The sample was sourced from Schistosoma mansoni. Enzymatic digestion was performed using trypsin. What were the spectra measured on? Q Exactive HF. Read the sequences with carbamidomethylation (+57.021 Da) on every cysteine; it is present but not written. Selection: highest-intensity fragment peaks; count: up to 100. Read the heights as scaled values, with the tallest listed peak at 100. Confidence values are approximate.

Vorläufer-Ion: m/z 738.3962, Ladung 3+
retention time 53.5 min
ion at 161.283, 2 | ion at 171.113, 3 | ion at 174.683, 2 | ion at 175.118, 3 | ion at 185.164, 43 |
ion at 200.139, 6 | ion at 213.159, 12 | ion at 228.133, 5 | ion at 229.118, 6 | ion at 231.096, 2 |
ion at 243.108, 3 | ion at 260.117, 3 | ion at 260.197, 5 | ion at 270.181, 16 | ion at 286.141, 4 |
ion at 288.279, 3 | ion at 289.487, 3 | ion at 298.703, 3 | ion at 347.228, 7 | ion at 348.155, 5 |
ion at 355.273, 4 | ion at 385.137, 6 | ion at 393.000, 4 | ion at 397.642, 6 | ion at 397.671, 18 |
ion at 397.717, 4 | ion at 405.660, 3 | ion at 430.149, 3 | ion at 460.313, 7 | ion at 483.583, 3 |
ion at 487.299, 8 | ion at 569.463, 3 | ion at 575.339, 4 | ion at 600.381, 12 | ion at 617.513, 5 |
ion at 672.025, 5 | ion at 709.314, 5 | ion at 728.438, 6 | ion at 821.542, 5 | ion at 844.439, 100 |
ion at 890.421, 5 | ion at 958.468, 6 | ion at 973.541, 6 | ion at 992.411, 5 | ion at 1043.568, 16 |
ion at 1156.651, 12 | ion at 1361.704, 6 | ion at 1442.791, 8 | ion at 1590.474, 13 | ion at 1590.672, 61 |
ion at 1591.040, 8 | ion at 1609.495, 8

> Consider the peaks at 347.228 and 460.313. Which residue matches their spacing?
The gap is 113.085, which matches leucine or isoleucine (L/I), residue mass 113.084.

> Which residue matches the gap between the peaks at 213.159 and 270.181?
The observed gap, 57.022, agrees with the residue mass of glycine (G), 57.021.

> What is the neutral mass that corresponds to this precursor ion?
2212.167 Da, from (m/z − 1.00728) × 3.

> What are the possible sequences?
IVGLNQM[Oxidation]GEVIAKPGDDISLK, probability 0.99

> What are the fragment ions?
171.113 [int. GL], 185.164 [a2], 200.139 [int. AK], 213.159 [b2], 228.133 [int. LN], 229.118 [int. EV], 243.108 [int. NQ], 260.197 [y2], 270.181 [b3], 286.141 [int. GEV], 347.228 [y3], 385.137 [int. PGDD], 460.313 [y4], 575.339 [y5], 844.439 [y8], 958.468 [b9], 1043.568 [y10], 1156.651 [y11]